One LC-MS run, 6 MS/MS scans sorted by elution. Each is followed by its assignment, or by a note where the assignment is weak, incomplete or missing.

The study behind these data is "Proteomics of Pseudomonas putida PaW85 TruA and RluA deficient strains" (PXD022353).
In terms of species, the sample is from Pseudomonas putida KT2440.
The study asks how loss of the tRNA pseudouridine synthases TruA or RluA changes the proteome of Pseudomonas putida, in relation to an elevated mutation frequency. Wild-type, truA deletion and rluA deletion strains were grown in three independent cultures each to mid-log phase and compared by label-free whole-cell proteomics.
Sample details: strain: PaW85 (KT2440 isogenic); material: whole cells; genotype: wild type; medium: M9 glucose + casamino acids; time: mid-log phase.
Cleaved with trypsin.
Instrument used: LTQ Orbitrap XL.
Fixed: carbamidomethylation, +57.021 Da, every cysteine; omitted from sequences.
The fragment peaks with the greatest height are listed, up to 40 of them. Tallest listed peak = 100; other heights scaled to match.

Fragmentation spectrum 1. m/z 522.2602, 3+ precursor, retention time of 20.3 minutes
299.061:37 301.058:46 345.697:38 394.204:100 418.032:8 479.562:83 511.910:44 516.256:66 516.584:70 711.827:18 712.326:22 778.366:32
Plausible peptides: unassigned

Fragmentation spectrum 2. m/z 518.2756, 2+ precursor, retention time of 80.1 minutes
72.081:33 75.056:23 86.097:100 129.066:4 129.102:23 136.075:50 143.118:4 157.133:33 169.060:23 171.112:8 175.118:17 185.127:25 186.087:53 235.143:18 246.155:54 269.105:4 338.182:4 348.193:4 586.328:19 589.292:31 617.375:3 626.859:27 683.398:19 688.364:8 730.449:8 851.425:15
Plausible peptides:
1. ALYTSDLPR, probability 0.30
Peak annotations: 175.118 [y1]; 688.364 [y6]; 851.425 [y7]; 185.127 [b2]; 348.193 [b3]; 157.133 [a2]; 86.097 [immonium L/I]; 136.075 [immonium Y]

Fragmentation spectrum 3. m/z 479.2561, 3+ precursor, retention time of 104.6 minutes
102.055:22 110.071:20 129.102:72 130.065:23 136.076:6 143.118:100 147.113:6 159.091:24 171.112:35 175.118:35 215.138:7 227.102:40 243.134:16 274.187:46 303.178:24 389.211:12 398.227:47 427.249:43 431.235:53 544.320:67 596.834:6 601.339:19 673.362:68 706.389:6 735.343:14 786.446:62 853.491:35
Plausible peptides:
1. VKLSDYEGLQAGR, probability 0.98
PTMs: none
Peak annotations: 175.118 [y1]; 303.178 [y3]; 431.235 [y4]; 544.320 [y5]; 601.339 [y6]; 102.055 [immonium E]; 136.076 [immonium Y]

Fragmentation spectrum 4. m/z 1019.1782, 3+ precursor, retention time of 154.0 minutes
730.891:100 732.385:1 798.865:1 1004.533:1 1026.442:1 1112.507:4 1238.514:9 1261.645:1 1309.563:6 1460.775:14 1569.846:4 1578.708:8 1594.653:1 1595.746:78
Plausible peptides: unidentified

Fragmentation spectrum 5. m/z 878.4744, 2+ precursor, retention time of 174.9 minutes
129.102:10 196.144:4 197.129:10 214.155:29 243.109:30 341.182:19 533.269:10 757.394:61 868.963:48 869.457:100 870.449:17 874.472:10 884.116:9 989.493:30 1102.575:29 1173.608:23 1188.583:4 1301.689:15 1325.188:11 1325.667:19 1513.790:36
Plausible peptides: no confident match

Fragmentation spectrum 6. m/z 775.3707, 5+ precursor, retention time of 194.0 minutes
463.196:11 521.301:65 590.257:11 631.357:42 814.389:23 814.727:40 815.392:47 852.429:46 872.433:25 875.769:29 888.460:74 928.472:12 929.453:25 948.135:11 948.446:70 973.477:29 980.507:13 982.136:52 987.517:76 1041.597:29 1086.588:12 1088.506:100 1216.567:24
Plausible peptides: not identified